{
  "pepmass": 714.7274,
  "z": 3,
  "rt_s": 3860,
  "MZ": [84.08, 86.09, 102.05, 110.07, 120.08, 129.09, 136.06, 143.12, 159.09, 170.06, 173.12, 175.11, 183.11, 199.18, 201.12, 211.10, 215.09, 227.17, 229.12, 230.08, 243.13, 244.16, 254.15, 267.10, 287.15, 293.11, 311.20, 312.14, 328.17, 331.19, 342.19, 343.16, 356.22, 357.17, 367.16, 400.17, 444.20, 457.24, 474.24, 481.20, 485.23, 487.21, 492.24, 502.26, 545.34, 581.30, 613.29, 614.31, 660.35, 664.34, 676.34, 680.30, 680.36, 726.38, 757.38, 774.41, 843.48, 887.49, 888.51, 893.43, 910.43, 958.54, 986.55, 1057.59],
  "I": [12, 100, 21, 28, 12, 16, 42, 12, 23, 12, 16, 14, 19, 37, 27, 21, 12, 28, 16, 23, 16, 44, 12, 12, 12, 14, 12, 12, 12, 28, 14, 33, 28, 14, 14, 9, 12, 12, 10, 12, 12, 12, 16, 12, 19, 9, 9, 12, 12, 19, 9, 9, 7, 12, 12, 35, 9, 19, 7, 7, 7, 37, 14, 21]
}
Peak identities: 244.16 -> y2; 958.54 -> y9; 199.18 -> a2; 774.41 -> y7; 343.16 -> int(IND); 331.19 -> y3; 227.17 -> b2; 356.22 -> b3; 1057.59 -> y10; 102.05 -> Imm-E; 887.49 -> y8; 545.34 -> y5; 444.20 -> int(NDLT); 660.35 -> y6; 726.38 -> b7-H2O; 757.38 -> y7-NH3
Assignment: LLEVDSSLEVVAINDLTSPK (confidence 99%)
Elemental formula: C94H160N22O34
Calculated mass: 2141.1467 Da
Precursor error: +6.4 ppm
Bonds covered: 10 of 19
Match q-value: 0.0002

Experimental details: The proteins underwent trypsin digestion.